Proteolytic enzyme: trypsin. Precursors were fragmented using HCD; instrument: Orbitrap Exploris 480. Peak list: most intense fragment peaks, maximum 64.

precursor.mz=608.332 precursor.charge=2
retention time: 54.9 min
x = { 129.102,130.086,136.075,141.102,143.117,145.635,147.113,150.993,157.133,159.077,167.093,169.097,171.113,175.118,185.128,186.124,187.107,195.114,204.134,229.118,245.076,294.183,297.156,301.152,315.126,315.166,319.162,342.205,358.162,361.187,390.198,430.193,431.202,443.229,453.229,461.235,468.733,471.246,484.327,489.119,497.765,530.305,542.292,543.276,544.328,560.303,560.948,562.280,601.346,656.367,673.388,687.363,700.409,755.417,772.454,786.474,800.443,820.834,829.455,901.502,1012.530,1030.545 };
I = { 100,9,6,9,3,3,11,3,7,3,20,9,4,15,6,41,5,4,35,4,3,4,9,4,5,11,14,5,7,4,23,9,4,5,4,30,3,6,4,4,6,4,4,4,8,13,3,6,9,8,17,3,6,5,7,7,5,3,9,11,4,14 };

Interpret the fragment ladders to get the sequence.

At charge 2+, a precursor m/z of 608.332 gives a neutral mass of 1214.649 Da.

y series | from C-terminus | start H2O + H+ (19.018):
y1 147.113: +128.095 = K
y2 204.134: +57.021 = G
y3 319.162: +115.028 = D
y4 390.198: +71.036 = A
y5 461.235: +71.037 = A
y6 560.303: +99.068 = V
y7 673.388: +113.085 = L/I
y8 786.474: +113.086 = L/I
y9 901.502: +115.028 = D
y10 1030.545: +129.043 = E
Last y ion to whole peptide (MH+): 185.11 = a gap that may be G + K (this step gives no order)

From a start of one proton (1.007), the b ions read from the N-terminal end:
b2 186.124: +185.117 = a gap that may be G + K (this step gives no order)
b3 315.166: +129.042 = E
b4 430.193: +115.027 = D
b5 543.276: +113.083 = L/I
b6 656.367: +113.091 = L/I
b ion 1012.530: +356.163 = an unresolved gap
Delta (MH+ - H2O - last b): 185.12 = a gap that may be G + K (this step gives no order)

Reading, N- to C-terminus: [185.117 Da]EDLLVAADGK (unresolved stretches are given as masses). L stands for leucine or isoleucine, which have the same mass.

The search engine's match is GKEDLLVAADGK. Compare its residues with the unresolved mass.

Gap 185.117 -> GK (185.116)
Total: 1214.651 Da calculated, 1214.649 Da from the precursor.

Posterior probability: 99%
Matched peaks: y1 +K at 147.113; y2 +G at 204.134; y3 +D at 319.162; y4 +A at 390.198; y5 +A at 461.235; y6 +V at 560.303; y7 +L at 673.388; y8 +L at 786.474; y9 +D at 901.502; y10 +E at 1030.545; b2 +GK at 186.124; b3 +E at 315.166; b4 +D at 430.193; b5 +L at 543.276; b6 +L at 656.367; b10 at 1012.530; y1-H2O at 129.102; y1-NH3 at 130.086; y2-NH3 at 187.107; y3-H2O at 301.152; y5-H2O at 443.229; y6-H2O at 542.292; b2-NH3 at 169.097; b3-H2O at 297.156; b10-H2O^2+ at 497.765; VA-CO internal at 143.117; VA internal at 171.113; DL internal at 229.118; ED internal at 245.076; EDL internal at 358.162; EDLL internal at 471.246